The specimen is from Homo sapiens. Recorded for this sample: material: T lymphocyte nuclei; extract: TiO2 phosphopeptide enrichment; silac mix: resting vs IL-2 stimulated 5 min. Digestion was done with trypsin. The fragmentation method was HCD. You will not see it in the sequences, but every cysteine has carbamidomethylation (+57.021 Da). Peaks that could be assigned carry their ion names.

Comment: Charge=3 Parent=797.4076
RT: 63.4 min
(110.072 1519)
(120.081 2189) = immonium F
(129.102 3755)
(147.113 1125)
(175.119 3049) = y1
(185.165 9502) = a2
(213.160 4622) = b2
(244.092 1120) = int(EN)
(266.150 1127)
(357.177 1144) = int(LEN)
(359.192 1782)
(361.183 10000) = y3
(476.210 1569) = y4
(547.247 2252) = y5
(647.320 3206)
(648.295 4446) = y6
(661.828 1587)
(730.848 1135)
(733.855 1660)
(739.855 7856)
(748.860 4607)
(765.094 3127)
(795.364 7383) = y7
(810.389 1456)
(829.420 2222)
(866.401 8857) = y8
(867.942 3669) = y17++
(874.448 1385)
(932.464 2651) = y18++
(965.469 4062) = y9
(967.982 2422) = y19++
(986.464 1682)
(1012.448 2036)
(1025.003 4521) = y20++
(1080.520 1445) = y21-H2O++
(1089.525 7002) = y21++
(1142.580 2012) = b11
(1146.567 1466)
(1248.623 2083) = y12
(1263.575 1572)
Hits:
1. VLENAEGARTTPSVVAFTADGER 0.90
Mods: none; Molecular formula: C101H164N30O37; Neutral mass: 2389.201 Da